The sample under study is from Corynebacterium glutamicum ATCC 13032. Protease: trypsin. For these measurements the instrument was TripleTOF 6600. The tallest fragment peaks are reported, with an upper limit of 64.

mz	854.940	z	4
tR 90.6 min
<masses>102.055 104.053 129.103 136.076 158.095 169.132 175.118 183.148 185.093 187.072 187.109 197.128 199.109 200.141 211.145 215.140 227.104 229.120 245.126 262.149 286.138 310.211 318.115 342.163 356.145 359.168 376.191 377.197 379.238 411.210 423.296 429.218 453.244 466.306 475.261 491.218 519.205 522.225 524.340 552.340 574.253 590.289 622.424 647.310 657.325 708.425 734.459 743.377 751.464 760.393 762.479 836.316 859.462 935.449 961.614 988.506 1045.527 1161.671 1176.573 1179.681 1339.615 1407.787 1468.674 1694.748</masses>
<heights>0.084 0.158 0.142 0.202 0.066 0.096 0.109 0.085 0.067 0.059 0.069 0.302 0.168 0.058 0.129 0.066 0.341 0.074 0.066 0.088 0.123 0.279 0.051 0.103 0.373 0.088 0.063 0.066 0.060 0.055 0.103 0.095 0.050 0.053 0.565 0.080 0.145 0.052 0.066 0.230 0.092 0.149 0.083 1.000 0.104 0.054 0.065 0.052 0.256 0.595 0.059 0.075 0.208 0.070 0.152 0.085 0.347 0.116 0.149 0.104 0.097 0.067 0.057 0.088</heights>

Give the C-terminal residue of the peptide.
Arginine (R).

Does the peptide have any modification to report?
Negative.

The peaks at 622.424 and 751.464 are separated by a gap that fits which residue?
The two peaks differ by 129.040; this matches glutamate (E), residue mass 129.043.

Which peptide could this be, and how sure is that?
AKPVLLEPIMSVEITTPEEYMGEVIGDVNSR
Posterior probability: 99%

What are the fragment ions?
E immonium: 102.06
M immonium: 104.05
Y immonium: 136.08
y(1)-NH3: 158.10
int(PV-CO): 169.13
y(1): 175.12
int(PI-CO): 183.15
int(GE): 187.07
int(SV): 187.11
int(PV): 197.13
int(TP): 199.11
b(2): 200.14
int(PI): 211.15
int(IT): 215.14
int(EP): 227.10
y(2)-NH3: 245.13
y(2): 262.15
int(GEV): 286.14
int(PVL): 310.21
int(PEE): 356.15
y(3)-NH3: 359.17
y(3): 376.19
b(4)-NH3: 379.24
int(PVLL): 423.30
int(PIMS): 429.22
y(4): 475.26
int(PEEY): 519.21
int(PVLLE): 552.34
y(5): 590.29
b(6): 622.42
y(6): 647.31
int(PIMSVE): 657.33
y(7)-NH3: 743.38
b(7): 751.46
y(7): 760.39
y(8): 859.46
b(9): 961.61
y(9): 988.51
y(10): 1045.53
b(11)-H2O: 1161.67
y(11): 1176.57
b(11): 1179.68
y(12): 1339.62
b(13): 1407.79
y(13): 1468.67
y(15): 1694.75

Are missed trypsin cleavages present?
No site was missed.

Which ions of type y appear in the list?
y1, y2, y3, y4, y5, y6, y7, y8, y9, y10, y11, y12, y13 and y15.

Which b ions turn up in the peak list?
b2, b6, b7, b9, b11 and b13.